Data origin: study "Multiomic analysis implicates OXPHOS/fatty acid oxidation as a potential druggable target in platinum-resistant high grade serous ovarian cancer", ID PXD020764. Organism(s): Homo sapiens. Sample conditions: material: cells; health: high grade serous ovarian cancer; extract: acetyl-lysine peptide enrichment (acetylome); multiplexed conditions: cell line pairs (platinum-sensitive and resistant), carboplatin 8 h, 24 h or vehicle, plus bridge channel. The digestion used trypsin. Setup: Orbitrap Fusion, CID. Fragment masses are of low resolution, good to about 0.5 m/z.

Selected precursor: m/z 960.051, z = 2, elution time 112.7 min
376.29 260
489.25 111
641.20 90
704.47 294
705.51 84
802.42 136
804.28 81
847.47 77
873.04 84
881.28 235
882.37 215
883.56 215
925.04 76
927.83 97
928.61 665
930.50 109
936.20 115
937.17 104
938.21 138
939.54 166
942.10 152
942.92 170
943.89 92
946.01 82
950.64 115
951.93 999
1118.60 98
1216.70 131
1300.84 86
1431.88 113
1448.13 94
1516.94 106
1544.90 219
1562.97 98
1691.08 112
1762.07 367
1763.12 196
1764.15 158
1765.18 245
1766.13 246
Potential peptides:
#1 [TMT6plex]-SRFWYFVSQLK[TMT6plex] | near certain, 99%
Elemental formula: C88[13C]8H141N19[15N]2O20
Neutral mass: 1918.087 Da
Order taken from the database: R2-Y5, F6-V7, S8-Q9
Interpreted peaks:
precursor-NH3(2+) 951.93
y4 704.47
y1 376.29
y10(2+) 802.42
y6 950.64
y2 489.25
y4 iso1 705.51